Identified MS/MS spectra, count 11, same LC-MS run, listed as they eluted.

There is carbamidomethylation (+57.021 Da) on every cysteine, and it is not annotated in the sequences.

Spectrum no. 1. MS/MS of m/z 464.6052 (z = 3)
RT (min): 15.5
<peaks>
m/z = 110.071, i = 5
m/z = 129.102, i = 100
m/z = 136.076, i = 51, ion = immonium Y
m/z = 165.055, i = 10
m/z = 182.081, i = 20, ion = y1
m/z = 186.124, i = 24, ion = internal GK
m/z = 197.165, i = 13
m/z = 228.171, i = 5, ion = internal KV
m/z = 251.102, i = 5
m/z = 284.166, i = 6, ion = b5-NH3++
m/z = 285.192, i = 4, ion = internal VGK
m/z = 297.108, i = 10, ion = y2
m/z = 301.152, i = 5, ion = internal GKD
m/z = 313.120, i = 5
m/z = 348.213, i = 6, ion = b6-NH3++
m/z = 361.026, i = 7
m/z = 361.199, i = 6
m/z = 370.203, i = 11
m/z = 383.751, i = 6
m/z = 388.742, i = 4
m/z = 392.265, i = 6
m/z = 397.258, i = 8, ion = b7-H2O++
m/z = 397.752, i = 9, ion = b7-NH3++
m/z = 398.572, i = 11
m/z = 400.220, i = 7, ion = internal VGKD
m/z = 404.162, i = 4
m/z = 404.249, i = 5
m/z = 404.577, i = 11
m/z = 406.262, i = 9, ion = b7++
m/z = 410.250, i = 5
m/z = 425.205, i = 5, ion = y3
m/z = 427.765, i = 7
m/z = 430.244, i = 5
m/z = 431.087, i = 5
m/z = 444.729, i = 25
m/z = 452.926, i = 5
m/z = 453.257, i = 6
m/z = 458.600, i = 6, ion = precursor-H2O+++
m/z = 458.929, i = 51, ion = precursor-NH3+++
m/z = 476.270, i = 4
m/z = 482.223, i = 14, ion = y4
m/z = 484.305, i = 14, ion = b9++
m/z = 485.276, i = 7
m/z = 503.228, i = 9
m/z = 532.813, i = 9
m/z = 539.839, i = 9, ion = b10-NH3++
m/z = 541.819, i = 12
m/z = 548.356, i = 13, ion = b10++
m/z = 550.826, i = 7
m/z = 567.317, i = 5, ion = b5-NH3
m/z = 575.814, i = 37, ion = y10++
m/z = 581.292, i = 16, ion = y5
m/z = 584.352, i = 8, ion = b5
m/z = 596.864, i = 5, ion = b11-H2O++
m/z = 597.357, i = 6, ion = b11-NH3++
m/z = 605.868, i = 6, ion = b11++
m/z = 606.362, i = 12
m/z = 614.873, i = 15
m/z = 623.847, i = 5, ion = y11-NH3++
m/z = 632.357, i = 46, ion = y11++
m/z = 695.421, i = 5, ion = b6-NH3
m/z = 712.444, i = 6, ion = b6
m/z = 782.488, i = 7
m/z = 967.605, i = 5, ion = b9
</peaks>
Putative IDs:
1. KIARDKVVGKDY - 99%

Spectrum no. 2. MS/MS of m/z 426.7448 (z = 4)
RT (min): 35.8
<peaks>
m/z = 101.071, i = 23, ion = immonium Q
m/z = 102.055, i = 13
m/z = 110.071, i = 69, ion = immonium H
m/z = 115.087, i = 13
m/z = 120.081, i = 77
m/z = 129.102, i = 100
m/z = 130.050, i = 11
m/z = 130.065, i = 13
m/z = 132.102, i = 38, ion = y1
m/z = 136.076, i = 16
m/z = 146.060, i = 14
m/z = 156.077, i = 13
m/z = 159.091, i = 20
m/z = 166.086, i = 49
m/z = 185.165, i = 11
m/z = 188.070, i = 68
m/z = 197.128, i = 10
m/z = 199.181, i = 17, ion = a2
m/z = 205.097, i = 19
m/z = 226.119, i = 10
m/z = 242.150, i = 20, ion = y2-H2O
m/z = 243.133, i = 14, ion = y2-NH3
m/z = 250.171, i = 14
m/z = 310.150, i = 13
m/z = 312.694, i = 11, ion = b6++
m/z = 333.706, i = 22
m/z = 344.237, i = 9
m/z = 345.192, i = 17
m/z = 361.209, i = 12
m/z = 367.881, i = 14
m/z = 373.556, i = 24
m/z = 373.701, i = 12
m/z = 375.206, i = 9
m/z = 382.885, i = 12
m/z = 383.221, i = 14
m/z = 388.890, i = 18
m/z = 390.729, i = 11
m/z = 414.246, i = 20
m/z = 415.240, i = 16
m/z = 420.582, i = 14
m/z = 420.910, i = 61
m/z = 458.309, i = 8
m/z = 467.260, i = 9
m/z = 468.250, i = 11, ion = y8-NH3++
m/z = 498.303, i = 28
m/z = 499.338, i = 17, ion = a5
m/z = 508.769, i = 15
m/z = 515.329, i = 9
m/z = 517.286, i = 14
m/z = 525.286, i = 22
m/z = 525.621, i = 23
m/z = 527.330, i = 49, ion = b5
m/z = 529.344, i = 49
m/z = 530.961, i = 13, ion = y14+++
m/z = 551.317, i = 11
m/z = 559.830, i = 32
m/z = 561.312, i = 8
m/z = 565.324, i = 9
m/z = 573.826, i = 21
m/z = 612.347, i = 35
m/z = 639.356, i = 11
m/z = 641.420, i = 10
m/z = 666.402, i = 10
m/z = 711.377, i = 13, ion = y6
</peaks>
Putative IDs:
1. IIRGSPQQIDHAKQL - 90%
Another precursor seems to contribute: RVLENHARGIL [z=3] - 458.309 y4, 498.303 b4, 529.344 y5, 612.347 b5, 666.402 y6

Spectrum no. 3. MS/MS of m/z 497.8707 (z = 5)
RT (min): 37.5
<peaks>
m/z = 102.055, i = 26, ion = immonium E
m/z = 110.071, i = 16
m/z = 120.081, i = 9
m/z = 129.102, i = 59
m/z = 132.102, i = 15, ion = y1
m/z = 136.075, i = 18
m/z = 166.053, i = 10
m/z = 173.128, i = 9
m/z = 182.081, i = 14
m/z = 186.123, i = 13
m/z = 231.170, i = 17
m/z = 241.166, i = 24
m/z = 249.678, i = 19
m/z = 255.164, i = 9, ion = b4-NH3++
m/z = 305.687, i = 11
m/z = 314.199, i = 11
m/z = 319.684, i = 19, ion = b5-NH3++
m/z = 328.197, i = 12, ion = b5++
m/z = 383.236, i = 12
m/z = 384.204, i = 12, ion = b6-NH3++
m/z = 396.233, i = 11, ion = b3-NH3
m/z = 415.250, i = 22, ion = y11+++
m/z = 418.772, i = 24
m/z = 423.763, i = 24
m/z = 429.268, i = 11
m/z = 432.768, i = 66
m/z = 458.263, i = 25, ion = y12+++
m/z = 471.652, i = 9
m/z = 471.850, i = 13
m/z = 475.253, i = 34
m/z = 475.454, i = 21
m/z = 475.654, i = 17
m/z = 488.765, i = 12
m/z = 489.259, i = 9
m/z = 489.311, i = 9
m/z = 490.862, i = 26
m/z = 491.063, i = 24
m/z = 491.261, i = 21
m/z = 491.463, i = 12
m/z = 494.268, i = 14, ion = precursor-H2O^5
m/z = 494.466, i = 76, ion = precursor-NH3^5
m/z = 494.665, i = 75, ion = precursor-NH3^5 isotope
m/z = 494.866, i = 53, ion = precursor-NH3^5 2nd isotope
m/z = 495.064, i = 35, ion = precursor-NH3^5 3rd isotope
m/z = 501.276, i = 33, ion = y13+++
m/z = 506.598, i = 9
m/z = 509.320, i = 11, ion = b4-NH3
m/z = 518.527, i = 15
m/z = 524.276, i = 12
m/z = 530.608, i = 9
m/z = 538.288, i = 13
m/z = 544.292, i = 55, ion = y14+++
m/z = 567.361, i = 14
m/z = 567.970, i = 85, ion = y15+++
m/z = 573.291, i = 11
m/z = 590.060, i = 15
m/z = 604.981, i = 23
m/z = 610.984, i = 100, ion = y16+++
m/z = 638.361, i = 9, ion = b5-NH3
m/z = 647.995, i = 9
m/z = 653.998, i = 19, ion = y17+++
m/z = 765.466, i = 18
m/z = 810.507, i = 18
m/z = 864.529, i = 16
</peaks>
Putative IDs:
1. KRQLEEAEEEATRANASRRKL - 90%

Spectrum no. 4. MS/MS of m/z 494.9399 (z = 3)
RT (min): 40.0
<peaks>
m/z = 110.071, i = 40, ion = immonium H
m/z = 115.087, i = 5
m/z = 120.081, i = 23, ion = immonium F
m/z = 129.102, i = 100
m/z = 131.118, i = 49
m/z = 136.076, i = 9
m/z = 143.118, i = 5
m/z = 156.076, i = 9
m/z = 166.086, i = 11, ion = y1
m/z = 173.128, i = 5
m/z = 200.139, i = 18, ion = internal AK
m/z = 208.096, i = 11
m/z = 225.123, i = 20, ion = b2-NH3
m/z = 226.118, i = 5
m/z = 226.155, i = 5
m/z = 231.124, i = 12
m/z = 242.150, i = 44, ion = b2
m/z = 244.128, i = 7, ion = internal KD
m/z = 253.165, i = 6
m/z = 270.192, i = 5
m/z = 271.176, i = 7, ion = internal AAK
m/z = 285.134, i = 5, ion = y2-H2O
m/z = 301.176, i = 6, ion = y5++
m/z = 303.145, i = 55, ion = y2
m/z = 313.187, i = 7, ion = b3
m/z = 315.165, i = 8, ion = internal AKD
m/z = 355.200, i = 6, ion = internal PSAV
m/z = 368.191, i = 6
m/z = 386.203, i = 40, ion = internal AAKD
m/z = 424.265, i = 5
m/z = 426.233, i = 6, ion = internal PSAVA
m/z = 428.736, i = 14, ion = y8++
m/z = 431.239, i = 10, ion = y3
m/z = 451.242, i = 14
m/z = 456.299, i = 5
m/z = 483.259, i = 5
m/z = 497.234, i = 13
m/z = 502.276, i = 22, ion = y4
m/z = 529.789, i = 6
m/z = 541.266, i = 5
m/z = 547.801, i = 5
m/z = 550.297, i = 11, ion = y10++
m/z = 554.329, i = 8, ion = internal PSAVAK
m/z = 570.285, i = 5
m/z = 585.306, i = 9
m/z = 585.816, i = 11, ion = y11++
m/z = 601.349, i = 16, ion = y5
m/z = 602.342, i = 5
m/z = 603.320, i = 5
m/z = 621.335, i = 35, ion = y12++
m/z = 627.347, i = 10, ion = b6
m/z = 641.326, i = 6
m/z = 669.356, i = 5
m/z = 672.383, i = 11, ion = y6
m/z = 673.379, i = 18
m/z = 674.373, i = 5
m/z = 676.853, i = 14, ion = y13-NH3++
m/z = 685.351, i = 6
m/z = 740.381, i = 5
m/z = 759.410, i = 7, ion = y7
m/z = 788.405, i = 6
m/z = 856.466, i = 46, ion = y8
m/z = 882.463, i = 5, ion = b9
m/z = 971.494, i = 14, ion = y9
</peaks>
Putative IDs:
1. LQAAKDPSAVAKHF - 99%

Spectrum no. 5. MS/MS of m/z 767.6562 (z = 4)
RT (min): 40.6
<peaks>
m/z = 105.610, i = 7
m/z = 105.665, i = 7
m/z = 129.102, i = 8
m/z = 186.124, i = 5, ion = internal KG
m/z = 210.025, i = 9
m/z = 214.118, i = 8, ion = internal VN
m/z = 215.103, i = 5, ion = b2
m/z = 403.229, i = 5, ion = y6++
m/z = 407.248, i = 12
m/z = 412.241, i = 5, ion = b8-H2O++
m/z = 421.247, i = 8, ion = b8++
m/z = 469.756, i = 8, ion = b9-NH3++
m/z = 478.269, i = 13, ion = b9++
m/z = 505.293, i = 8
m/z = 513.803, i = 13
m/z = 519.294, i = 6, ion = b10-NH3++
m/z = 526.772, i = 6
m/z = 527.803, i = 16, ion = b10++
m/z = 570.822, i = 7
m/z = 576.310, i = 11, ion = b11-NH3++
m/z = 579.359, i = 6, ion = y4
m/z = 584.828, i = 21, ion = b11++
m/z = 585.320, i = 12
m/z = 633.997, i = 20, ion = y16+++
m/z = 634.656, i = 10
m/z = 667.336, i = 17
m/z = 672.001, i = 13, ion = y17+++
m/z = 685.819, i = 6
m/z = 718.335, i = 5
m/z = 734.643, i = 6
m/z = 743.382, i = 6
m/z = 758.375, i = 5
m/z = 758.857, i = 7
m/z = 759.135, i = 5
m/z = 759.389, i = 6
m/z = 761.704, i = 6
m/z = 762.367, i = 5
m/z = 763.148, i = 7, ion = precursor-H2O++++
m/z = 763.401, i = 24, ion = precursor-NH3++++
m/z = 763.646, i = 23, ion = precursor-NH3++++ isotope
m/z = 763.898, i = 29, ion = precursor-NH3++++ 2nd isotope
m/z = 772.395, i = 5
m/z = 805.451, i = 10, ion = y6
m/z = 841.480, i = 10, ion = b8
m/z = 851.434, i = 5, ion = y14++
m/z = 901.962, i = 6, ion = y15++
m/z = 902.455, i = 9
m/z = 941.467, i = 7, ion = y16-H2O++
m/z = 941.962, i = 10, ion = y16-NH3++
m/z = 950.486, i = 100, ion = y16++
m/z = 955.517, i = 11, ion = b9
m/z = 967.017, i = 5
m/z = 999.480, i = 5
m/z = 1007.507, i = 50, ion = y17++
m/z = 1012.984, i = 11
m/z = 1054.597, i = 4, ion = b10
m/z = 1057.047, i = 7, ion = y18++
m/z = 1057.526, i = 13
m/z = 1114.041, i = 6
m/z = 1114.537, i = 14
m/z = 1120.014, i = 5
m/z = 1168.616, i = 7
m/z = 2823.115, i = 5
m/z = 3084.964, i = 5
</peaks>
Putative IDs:
1. DVRKGSVVNVNPTNTRAHSETPEIRKY - 90%

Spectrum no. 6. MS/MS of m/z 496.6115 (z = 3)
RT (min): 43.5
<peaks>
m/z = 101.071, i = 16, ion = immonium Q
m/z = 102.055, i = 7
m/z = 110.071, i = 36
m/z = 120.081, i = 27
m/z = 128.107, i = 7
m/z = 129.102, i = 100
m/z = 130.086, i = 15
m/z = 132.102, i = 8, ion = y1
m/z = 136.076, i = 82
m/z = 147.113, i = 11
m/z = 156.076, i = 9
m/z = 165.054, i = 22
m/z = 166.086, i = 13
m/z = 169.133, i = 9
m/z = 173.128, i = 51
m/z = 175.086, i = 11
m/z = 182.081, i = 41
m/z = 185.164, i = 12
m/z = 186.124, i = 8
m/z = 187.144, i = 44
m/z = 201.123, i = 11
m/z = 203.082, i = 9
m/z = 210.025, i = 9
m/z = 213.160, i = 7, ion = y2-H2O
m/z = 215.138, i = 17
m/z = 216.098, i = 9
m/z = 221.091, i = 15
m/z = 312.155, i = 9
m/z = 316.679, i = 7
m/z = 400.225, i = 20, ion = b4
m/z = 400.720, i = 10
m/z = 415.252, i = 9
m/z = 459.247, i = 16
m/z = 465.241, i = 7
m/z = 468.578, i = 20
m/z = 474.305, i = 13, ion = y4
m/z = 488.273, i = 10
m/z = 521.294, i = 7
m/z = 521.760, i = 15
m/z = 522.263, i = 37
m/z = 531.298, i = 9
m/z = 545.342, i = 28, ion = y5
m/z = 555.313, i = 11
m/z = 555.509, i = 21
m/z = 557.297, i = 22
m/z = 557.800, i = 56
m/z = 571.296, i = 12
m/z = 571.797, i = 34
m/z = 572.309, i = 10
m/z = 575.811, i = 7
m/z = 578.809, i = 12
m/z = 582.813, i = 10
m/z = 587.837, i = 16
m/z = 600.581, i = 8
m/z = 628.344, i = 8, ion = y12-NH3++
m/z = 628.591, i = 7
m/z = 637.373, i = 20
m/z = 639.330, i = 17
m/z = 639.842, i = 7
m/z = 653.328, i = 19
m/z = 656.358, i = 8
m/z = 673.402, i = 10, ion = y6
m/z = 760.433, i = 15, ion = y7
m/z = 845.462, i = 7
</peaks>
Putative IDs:
1. KSPSLSQSQASRVL - 90%

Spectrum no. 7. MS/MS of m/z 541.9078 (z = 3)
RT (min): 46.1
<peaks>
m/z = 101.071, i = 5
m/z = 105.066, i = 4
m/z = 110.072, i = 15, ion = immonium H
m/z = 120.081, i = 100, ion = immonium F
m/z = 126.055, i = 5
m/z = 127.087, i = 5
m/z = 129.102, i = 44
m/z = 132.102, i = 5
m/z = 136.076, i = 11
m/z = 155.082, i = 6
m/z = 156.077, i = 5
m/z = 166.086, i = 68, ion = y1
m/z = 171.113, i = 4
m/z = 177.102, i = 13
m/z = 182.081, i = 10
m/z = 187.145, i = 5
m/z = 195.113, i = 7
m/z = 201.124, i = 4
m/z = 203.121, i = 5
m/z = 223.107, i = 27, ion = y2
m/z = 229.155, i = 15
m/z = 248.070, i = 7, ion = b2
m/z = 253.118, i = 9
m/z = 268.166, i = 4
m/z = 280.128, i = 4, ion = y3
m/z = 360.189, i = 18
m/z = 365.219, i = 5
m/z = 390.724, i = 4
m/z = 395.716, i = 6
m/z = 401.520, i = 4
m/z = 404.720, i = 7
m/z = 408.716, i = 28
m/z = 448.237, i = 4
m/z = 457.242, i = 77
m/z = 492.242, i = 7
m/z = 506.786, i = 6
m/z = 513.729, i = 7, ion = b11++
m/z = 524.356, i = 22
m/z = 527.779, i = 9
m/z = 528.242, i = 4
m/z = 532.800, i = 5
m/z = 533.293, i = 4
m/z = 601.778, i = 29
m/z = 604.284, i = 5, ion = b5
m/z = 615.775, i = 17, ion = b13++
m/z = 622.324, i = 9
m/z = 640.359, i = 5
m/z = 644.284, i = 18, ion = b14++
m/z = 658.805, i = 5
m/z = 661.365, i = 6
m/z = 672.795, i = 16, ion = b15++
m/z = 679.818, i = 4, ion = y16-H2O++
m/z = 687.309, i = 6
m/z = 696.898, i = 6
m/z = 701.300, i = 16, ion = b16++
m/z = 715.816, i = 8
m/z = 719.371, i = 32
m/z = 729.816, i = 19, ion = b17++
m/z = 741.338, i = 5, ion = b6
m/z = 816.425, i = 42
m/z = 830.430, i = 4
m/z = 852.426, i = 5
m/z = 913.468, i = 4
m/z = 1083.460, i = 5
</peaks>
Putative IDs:
1. SCLSRHGGGGGGFGGGGF - 99%
Another precursor seems to contribute: LGPPPPSGKFS [z=2] - 171.113 b2, 253.118 y2, 268.166 b3, 365.219 b4, 719.371 y7, 816.425 y8

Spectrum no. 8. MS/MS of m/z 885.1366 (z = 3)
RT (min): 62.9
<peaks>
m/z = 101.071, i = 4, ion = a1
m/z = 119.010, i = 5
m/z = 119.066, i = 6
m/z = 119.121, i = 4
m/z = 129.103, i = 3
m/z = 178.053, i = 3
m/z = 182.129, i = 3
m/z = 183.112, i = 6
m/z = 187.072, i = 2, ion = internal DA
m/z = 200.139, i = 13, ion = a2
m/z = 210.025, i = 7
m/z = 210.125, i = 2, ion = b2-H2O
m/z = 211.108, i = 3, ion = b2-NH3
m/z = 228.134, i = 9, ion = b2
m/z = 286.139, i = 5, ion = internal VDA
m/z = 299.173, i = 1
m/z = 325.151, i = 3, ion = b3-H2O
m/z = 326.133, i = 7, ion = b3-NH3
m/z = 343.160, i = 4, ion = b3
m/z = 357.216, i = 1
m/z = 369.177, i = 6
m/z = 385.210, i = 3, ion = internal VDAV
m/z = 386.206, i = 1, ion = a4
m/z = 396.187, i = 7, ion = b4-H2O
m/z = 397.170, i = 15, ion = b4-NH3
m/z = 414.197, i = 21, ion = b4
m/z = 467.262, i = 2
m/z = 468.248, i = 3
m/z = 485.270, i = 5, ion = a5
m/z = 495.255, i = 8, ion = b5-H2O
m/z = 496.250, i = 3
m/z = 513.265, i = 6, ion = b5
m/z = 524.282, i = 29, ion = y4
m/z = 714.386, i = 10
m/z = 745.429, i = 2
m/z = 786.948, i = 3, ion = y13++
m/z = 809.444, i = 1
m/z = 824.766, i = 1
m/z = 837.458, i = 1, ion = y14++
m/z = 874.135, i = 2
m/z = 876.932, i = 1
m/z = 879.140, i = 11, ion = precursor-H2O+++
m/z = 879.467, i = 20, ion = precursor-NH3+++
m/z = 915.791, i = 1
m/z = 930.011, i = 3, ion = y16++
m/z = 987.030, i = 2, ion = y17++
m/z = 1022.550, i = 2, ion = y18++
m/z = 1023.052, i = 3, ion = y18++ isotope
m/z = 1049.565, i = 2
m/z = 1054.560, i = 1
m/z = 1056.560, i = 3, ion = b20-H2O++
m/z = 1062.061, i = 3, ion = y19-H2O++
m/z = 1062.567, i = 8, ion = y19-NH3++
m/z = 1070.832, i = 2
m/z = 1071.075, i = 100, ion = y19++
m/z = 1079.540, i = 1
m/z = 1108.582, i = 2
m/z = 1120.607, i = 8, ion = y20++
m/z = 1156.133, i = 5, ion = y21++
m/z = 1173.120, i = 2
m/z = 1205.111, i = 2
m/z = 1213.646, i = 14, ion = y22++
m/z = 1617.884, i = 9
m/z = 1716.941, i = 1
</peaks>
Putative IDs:
1. QVDAVPANGQTPIQRTIKPDVRSY - 90%

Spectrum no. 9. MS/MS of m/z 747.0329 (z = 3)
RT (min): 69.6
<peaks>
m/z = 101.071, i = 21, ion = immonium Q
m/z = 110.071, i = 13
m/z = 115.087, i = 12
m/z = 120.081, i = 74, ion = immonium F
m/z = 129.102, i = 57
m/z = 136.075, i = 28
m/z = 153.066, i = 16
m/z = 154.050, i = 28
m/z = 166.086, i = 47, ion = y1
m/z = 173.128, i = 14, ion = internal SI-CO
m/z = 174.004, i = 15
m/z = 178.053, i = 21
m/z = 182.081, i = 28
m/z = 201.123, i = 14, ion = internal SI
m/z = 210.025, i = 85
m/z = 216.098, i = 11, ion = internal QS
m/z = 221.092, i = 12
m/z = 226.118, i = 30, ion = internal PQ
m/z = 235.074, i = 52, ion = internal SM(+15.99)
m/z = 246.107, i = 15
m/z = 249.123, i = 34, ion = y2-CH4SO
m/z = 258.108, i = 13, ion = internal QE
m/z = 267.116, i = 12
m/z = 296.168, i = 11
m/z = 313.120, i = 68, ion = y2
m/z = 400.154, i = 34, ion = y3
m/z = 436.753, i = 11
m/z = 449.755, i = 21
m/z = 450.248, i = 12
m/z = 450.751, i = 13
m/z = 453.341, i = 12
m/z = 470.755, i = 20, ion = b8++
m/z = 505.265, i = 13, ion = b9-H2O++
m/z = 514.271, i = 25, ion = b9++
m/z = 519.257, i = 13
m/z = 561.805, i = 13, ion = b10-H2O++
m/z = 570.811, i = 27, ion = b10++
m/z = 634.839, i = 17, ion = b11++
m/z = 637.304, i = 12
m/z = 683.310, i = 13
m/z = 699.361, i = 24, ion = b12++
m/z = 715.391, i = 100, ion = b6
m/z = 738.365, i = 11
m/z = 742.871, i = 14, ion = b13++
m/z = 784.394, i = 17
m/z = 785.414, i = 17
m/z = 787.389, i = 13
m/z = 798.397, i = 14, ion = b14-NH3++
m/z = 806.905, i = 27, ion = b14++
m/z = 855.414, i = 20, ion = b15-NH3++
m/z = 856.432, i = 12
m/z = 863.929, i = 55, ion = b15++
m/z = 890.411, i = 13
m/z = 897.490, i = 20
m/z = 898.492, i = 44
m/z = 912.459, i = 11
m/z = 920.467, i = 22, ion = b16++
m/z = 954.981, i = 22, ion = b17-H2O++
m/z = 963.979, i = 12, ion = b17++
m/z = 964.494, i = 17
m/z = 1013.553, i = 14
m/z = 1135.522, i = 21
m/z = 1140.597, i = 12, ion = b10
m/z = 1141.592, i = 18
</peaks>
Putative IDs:
1. LRKMADPQSIQESQNLSM(+15.99)F - 99%

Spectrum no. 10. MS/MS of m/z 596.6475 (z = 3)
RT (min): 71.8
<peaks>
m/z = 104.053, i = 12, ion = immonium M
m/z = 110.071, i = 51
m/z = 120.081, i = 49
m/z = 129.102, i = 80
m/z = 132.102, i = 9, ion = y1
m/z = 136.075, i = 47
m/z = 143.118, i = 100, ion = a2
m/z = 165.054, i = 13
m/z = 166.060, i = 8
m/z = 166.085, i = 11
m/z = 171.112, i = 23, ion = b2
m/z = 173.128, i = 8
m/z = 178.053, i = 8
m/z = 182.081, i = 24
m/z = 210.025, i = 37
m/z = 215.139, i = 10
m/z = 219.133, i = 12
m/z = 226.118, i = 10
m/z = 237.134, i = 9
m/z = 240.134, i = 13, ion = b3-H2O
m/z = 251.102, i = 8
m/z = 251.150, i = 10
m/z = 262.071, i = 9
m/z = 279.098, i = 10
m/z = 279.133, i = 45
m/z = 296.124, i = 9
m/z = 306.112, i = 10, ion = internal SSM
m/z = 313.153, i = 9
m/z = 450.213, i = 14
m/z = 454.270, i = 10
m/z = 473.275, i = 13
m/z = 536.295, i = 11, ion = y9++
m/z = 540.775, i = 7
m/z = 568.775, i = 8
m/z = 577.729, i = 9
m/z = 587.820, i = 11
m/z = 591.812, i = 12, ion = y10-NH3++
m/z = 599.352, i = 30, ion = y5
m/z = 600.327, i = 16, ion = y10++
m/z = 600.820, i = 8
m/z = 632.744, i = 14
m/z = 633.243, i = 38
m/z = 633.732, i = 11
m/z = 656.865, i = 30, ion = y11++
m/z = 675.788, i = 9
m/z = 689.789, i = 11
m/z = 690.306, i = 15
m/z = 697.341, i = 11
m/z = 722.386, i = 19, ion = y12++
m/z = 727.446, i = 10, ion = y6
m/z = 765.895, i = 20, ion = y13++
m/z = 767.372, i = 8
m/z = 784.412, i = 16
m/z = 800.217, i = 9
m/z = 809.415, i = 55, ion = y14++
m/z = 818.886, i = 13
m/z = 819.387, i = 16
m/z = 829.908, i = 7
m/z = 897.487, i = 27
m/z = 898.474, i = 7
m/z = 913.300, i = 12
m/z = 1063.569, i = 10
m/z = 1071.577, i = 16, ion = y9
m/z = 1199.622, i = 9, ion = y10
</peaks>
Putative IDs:
1. GISSMIQSQEKPDRVL - 99%

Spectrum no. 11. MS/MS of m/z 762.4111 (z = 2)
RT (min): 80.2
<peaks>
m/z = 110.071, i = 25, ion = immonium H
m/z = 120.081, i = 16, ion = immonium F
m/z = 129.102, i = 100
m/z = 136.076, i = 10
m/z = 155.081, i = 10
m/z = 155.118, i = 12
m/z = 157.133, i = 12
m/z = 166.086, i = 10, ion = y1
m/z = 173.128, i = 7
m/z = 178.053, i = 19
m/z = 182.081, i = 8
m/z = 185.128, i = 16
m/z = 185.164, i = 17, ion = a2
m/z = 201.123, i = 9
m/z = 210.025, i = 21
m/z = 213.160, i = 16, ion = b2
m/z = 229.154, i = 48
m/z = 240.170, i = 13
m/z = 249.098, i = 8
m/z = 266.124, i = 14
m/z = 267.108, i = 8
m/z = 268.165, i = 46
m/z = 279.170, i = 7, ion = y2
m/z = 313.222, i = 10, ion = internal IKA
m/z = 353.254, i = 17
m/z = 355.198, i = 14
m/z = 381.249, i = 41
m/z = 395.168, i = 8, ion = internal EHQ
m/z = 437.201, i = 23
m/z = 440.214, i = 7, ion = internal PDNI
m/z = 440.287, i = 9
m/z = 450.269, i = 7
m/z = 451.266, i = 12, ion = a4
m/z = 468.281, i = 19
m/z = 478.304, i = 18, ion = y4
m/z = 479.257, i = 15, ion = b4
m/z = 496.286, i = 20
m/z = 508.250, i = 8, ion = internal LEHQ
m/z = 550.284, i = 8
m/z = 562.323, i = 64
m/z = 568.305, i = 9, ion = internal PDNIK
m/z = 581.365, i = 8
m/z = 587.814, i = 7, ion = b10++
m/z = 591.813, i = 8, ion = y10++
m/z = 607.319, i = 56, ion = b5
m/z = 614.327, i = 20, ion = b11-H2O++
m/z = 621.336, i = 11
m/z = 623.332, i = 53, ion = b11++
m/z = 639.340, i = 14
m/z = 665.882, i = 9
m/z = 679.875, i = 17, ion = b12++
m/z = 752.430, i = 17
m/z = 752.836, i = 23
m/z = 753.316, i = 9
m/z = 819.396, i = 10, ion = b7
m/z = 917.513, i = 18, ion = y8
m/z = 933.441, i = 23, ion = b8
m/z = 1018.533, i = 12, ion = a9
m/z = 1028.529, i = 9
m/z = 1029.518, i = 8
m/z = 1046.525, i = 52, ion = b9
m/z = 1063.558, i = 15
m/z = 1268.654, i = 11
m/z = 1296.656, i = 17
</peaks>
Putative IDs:
1. VLEHQPDNIKALF - 99%

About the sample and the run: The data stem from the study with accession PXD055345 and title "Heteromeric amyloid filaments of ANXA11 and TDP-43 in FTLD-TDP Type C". The sample analysed here came from Homo sapiens. Sample conditions: material: prefrontal cortex, sarkosyl-insoluble filament extract; clinical group: FTLD-TDP type C; extract: sarkosyl-insoluble, chymotrypsin digest; fraction: 4. Proteolytic enzyme: chymotrypsin. Acquisition: HCD on Q Exactive Plus.